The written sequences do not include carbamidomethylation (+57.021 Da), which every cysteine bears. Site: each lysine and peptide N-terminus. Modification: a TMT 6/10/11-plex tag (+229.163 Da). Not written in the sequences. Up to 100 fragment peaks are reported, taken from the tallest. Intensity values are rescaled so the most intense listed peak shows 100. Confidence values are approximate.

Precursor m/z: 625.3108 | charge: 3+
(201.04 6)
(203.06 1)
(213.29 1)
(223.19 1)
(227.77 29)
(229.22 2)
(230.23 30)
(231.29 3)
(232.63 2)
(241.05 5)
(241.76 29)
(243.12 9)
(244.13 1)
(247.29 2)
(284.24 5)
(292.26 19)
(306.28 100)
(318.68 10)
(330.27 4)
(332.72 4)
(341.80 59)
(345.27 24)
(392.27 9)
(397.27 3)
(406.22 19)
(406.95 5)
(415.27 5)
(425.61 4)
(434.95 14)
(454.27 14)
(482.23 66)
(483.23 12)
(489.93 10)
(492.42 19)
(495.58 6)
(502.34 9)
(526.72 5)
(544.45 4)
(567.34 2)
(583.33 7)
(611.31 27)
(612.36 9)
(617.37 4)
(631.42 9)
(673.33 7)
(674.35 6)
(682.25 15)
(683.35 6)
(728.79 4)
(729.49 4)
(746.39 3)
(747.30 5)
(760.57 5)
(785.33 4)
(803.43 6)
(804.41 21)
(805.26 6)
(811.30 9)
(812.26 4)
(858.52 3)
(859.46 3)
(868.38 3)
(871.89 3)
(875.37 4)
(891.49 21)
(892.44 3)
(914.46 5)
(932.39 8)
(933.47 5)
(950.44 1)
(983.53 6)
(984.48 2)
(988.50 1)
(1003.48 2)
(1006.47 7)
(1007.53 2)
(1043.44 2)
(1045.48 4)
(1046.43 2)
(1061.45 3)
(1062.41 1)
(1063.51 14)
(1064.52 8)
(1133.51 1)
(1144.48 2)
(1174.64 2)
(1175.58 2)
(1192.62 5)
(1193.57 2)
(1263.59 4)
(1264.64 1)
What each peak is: 804.41 [y5] | 891.49 [y6 +S] | 1006.47 [y7 +D] | 1063.51 [y8 +G] | 1192.62 [y9 +E] | 1263.59 [y10 +A] | 345.27 [b1 +D] | 482.23 [b2 +H] | 241.76 [b2^2] | 611.31 [b3 +E] | 306.28 [b3^2] | 682.25 [b4 +A] | 341.80 [b4^2] | 811.30 [b5 +E] | 406.22 [b5^2] | 868.38 [b6 +G] | 434.95 [b6^2] | 983.53 [b7 +D] | 492.42 [b7^2] | 871.89 [b12^2] | 243.12 [y2-18] | 729.49 [y4-18] | 1045.48 [y8-18] | 454.27 [a2] | 583.33 [a3] | 483.23 [b2 isotope] | 612.36 [b3 isotope] | 683.35 [b4 isotope] | 805.26 [y5 isotope] | 812.26 [b5 isotope] | 892.44 [y6 isotope] | 984.48 [b7 isotope] | 1007.53 [y7 isotope] | 1046.43 [y8-18 isotope] | 1064.52 [y8 isotope] | 1193.57 [y9 isotope] | 1264.64 [y10 isotope]
Match: DHEAEGDSGKEEL - near certain, 99%
Modifications: only the fixed ones
Monoisotopic mass: 1872.9107 Da
Intensity explained: 66%
Cleavages seen: 9 of 12
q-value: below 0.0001
Protein match: Endoplasmic reticulum resident protein 27 (Erp27, Q9D8U3)
Neutral mass: 1872.911 Da

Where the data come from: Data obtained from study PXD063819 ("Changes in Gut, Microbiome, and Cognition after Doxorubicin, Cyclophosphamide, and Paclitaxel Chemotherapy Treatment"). This sample is of Mus musculus origin. The peptides result from digestion with trypsin. What were the spectra measured on? Orbitrap Eclipse. Fragment tolerance: 0.5 m/z.